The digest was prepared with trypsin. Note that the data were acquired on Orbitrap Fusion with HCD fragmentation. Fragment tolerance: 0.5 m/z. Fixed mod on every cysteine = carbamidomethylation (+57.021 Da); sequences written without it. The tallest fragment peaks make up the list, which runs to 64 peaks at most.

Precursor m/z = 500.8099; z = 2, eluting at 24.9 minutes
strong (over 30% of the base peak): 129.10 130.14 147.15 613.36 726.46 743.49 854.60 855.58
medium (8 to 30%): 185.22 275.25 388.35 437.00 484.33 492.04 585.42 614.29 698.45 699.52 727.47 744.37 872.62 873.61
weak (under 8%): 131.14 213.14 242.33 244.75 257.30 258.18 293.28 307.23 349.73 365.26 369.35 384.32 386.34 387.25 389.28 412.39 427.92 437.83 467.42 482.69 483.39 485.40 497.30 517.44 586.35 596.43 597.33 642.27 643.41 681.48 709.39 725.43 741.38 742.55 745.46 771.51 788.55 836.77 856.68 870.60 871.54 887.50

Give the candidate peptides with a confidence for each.
IVRDELKK
Chance of being right: 0.99

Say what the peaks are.
y1 147.15, y2 275.25, y3 388.35, y4 517.44, y6 788.55, y7 887.50, b2 213.14, b3 369.35, b4 484.33, b5 613.36, b6 726.46, b7 854.60, y1-H2O 129.10, y2-H2O 257.30, y6-NH3 771.51, y7-NH3 870.60, b5-NH3 596.43, b6-NH3 709.39, a2 185.22, a5 585.42, a6 698.45, precursor-H2O++ 492.04, y3 13C 389.28, b4 13C 485.40, b5-NH3 13C 597.33, b5 13C 614.29, b6 13C 727.47, b7 13C 855.58

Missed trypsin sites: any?
The missed-cleavage count is 2, with no cut after R3 and K7.

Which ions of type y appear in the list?
y1, y2, y3, y4, y6 and y7.

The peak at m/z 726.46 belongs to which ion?
The ion observed at m/z 726.46 is b6. It represents the first 6 residues (IVRDEL), charge 1+.

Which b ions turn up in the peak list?
b2, b3, b4, b5, b6 and b7.